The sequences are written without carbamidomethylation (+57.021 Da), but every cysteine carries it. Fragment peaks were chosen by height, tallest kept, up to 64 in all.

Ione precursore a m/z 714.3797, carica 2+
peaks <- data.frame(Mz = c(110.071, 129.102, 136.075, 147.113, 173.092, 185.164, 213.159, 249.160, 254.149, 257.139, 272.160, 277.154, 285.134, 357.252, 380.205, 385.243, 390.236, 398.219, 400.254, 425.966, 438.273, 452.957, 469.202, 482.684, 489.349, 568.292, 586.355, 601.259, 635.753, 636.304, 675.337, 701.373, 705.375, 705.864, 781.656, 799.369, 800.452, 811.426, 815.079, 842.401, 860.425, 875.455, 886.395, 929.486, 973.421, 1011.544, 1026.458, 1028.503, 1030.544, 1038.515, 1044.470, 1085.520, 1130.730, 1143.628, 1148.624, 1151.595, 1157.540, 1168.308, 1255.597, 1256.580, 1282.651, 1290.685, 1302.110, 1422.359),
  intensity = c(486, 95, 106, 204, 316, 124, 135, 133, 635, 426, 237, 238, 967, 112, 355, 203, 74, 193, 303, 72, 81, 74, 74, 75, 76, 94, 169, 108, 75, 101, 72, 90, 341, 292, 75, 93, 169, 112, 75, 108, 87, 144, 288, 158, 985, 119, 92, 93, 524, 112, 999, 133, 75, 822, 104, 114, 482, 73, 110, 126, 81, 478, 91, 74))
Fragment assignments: 147.113 (y1 +K); 400.254 (y4 +GPV); 586.355 (y6 +SV); 701.373 (y7 +D); 800.452 (y8 +V); 929.486 (y9 +E); 1030.544 (y10 +T); 1143.628 (y11 +I); 1290.685 (y12 +F); 285.134 (b2 +HF); 398.219 (b3 +I); 842.401 (b7); 1028.503 (b9 +SV); 1085.520 (b10 +G); 129.102 (y1-18); 380.205 (b3-18); 257.139 (a2); 705.375 (p-18^2); 705.864 (p-17^2); 254.149 (internal-VGP); 110.071 (imm H)
Sequences that fit: {"HFITEVDSVGPVK": 0.99}
Mods: none | Chemical formula: C65H102N16O20 | Monoisotopic mass: 1426.7456 Da | Cleavages seen: 10 of 12 | Residues the ladder does not order: S8-V9, P11-V12

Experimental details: The experiment used HCD for fragmentation. Material: synthetic peptides.